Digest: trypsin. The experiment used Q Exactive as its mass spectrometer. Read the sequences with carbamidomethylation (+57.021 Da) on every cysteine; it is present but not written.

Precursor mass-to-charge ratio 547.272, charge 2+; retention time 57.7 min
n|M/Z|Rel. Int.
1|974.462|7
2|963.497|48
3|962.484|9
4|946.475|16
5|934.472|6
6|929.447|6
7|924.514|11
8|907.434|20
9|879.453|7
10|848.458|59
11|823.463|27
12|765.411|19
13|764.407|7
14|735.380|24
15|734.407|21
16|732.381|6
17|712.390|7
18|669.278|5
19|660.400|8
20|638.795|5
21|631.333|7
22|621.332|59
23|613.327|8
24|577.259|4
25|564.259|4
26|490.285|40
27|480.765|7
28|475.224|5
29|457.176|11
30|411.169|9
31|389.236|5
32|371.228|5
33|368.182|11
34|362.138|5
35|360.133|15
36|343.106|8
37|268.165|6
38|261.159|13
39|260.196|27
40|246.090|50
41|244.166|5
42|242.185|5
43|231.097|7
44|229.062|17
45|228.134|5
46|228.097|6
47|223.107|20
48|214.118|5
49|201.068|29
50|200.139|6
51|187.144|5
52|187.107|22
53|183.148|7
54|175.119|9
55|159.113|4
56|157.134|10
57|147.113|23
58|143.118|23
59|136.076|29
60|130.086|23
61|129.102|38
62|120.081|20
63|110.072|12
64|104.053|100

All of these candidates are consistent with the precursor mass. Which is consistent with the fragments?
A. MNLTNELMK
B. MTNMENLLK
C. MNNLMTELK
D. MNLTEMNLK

Select C (MNNLMTELK). b and y ions matched in the spectrum: 6 for A, 4 for B, 10 for C and 7 for D.

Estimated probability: 0.99
Explained peaks: immonium M 104.05, y5 621.33, y7 848.46, b2 246.09, y4 490.29, y1-H2O 129.10, y2 260.20, y1 147.11, y1-NH3 130.09, y6 734.41, b2-NH3 229.06, b3 360.13, y8 962.48, b3-NH3 343.11, TE internal 231.10, NL-CO internal 200.14, y2-H2O 242.19, NL internal 228.13, y3-H2O 371.23, y3 389.24, MTE internal 362.14, LMTE internal 475.22